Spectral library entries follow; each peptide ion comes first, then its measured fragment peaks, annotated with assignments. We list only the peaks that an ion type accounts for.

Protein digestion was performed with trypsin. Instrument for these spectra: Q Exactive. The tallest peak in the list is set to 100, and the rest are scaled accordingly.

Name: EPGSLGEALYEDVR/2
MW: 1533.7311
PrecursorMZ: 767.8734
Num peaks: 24
117.066 35 int GS-CO
127.050 6 int GS-H2O
136.075 17 imm. Y
145.060 8 int GS
155.081 4 int PG
158.092 6 y1-NH3
175.118 26 y1
187.070 5 int GE
199.107 6 a2
209.091 53 b2-H2O
257.159 4 y2-NH3
258.107 6 int GEA
274.187 87 y2
353.145 26 b4-H2O
389.211 4 y3
466.227 5 b5-H2O
518.257 6 y4
681.319 20 y5
794.398 13 y6
865.435 30 y7
994.472 11 y8
1051.498 100 y9
1164.588 23 y10
1308.623 13 y12
Probability correct: 0.99

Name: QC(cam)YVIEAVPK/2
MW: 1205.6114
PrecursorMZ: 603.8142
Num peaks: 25
101.072 7 a1
101.108 4 imm. K
129.102 27 y1-H2O
130.086 11 y1-NH3
133.043 4 imm. C(cam)
136.076 58 imm. Y
147.113 28 y1
185.165 21 int VI-CO
213.160 5 int VI
226.154 17 y2-H2O
235.145 7 int YV-CO
243.134 9 int IE
244.166 100 y2
263.138 8 int YV
271.086 5 b2-H2O
272.071 26 b2-NH3
289.097 10 b2
314.171 20 int IEA
413.240 11 int VIEA
423.168 4 int C(cam)YV
435.133 19 b3-NH3
533.218 9 b4-H2O
543.316 4 y5
646.298 5 b5-H2O
656.397 11 y6
Probability correct: 0.99

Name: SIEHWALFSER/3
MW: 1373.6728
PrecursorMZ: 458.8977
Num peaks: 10
102.055 11 imm. E
110.071 8 imm. H
120.081 100 imm. F
173.128 14 a2
175.119 8 y1
183.112 6 b2-H2O
201.123 30 b2
391.194 7 y3
538.260 10 y4
908.459 5 y7
Probability correct: 0.99

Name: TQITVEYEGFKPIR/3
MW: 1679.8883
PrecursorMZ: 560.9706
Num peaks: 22
136.076 8 imm. Y
173.129 29 int TV-CO
175.119 11 y1
197.129 11 int IT-H2O
201.124 21 int TV
215.139 8 int IT
229.119 6 int VE
230.114 42 b2
265.118 7 int EY-CO
293.114 6 int EY
330.166 8 int TVE
385.256 28 y3
513.351 14 y4
660.420 11 y5
717.441 69 y6
828.472 6 y7-H2O
846.484 51 y7
1009.548 86 y8
1120.581 28 y9-H2O
1138.591 100 y9
1237.660 42 y10
1338.708 28 y11
Probability correct: 0.99

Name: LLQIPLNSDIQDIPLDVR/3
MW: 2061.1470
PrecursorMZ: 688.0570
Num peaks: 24
175.119 9 y1
183.150 8 int IP-CO
199.181 15 a2
211.145 7 int IP
214.156 5 int LQ-CO
227.175 12 b2
242.150 8 int LQ
244.093 5 int QD
274.188 65 y2
325.188 9 int PLN
326.172 6 int DIP
355.235 45 b3
357.178 4 int DIQ
389.215 4 y3
468.318 6 b4
527.247 34 int PLNSD
599.352 100 y5
640.332 8 int PLNSDI
712.436 32 y6
827.462 32 y7
938.496 9 y8-NH3
955.523 23 y8
994.563 4 b9
1384.706 4 y12
Probability correct: 0.99